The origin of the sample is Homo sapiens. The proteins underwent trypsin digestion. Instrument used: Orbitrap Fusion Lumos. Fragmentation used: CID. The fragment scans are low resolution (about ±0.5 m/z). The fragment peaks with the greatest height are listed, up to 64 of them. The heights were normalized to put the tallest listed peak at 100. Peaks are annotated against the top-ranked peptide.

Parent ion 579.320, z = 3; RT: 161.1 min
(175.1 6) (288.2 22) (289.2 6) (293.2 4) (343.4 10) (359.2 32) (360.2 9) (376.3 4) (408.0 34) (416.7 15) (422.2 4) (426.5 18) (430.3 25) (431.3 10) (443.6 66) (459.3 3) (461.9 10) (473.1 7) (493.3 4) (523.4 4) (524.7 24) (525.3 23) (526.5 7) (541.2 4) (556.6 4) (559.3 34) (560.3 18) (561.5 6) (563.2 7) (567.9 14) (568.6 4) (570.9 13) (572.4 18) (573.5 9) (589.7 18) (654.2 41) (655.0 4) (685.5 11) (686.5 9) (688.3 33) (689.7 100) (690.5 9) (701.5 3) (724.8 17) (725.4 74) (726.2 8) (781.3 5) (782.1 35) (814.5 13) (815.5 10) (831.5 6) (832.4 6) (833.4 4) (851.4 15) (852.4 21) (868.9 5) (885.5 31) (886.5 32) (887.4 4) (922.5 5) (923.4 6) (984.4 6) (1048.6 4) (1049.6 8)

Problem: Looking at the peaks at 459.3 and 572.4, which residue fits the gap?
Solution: The spacing of 113.1 matches leucine or isoleucine (L/I), whose residue mass is 113.1.

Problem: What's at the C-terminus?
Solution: The residue is arginine (R).

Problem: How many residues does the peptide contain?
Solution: Length: 13 residues.

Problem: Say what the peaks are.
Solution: {"y1 +R": 175.1, "y2 +L": 288.2, "y3 +A": 359.2, "y4 +A": 430.3, "y5 +E": 559.3, "y6 +E": 688.3, "y7 +Y": 851.4, "y7++": 426.5, "y8 +A": 922.5, "y8++": 461.9, "b2 +[TMT6plex]-QT": 459.3, "b3 +I": 572.4, "b4 +L": 685.5, "b4++": 343.4, "b5 +E": 814.5, "b6 +A": 885.5, "b6++": 443.6, "b7 +Y": 1048.6, "b7++": 524.7, "b8++ +E": 589.7, "b9++ +E": 654.2, "b11++ +AA": 724.8, "y5-H2O": 541.2, "b10++ or y12++": 689.7, "y3 iso1": 360.2, "y4 iso1": 431.3}

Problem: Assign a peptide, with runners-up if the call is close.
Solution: [TMT6plex]-QTILEAYEEAALR, probability 0.99

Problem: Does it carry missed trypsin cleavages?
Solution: No site was missed.